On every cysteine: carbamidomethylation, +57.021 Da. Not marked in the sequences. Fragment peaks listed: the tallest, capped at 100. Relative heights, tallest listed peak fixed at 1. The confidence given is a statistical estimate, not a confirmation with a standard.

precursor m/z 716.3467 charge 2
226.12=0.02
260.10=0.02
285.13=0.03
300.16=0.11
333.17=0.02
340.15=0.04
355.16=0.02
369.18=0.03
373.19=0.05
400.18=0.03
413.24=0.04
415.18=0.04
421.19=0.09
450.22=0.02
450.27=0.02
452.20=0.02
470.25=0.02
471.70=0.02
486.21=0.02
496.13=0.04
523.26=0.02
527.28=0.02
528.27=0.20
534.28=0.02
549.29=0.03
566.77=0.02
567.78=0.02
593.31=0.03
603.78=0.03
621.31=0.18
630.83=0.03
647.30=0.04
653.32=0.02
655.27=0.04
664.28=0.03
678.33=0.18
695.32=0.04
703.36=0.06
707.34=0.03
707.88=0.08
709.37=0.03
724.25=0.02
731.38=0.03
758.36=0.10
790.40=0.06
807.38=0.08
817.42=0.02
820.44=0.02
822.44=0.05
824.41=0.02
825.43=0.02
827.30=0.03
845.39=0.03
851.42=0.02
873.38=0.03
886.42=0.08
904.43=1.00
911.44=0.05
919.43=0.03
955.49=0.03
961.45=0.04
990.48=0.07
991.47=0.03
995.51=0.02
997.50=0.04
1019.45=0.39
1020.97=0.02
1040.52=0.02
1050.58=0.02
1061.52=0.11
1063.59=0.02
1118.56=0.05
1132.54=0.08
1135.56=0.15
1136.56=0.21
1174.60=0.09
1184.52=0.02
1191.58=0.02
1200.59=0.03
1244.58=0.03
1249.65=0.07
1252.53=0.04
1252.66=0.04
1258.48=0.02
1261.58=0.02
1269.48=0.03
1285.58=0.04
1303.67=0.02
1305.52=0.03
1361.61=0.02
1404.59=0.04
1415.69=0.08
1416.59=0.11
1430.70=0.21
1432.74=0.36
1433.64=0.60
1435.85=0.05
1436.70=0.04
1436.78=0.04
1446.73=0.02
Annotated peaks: {"421.19": "y3", "534.28": "y4", "621.31": "y5", "678.33": "y6", "807.38": "y7", "904.43": "y8", "1019.45": "y9", "1132.54": "y10", "566.77": "y10^2+", "1261.58": "y11", "300.16": "b3", "413.24": "b4", "528.27": "b5", "886.42": "y8-18", "707.34": "prec-18^2+"}
First choice: GLELDPEGSLHHQ
Match confidence: very high, 99%
Modifications: none
Mass error: -0.1 ppm
Species: Homo sapiens
Peptide ends: one end was not made by the enzyme

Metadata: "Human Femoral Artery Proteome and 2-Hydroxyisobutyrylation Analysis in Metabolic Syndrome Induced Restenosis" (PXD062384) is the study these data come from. Organism(s): Homo sapiens. Peptides were generated by digestion with trypsin. The data come from timsTOF Pro. These are deconvoluted peaks, so an ion of higher charge, the precursor included, can appear at its 1+ m/z.